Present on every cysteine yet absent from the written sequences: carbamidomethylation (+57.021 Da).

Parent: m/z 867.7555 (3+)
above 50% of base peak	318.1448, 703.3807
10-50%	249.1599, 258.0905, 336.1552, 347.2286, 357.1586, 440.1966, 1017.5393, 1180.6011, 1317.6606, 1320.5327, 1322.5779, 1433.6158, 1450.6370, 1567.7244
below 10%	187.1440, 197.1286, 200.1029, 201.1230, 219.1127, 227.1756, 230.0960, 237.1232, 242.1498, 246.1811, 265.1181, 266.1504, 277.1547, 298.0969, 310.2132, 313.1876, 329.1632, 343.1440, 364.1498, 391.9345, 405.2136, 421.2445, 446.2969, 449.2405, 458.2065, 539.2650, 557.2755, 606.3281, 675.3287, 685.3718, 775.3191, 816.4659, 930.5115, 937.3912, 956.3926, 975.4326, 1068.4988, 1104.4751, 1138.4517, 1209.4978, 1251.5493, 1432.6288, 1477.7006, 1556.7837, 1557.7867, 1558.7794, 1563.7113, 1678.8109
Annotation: 200.1029 -> int. QA, 201.1230 -> int. SL, 219.1127 -> int. AF, 230.0960 -> int. PC-CO, 237.1232 -> int. TY-CO, 242.1498 -> int. LQ, 246.1811 -> y2, 249.1599 -> int. YL-CO, 258.0905 -> int. PC, 265.1181 -> int. TY, 277.1547 -> int. YL, 298.0969 -> int. CH, 313.1876 -> int. LQA, 318.1448 -> b3-H2O, 336.1552 -> b3, 347.2286 -> y3, 357.1586 -> int. PCV, 364.1498 -> int. FES, 405.2136 -> int. YLQ, 421.2445 -> a4, 446.2969 -> y4, 449.2405 -> b4, 458.2065 -> int. PCVT, 557.2755 -> int. PCVTV, 606.3281 -> y5, 685.3718 -> y6-H2O, 703.3807 -> y6, 816.4659 -> y7, 930.5115 -> y8, 1017.5393 -> y9, 1068.4988 -> y18-NH3(2+), 1180.6011 -> y10, 1317.6606 -> y11, 1477.7006 -> y12
Proposed sequence: ATYLQAFESLCHYSNIPCVTVK
Confidence in the match: almost certain
Elemental formula: C116H177N29O35S2 | Calculated mass: 2600.2403 Da | Precursor error: +1.7 ppm | Explained intensity: 65% | Backbone bonds with an ion: 13 of 21 | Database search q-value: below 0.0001 | Source protein: TGc domain-containing protein (A0A5K4F232) | Residues: 232-253 | Protein's organism: Schistosoma mansoni | Precursor neutral mass: 2600.245 Da

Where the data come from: Sampled organism(s): Schistosoma mansoni. Experimental condition: material: esophageal fragment; time: adult, 45 days after mouse infection. The peptides come from proteins digested with trypsin.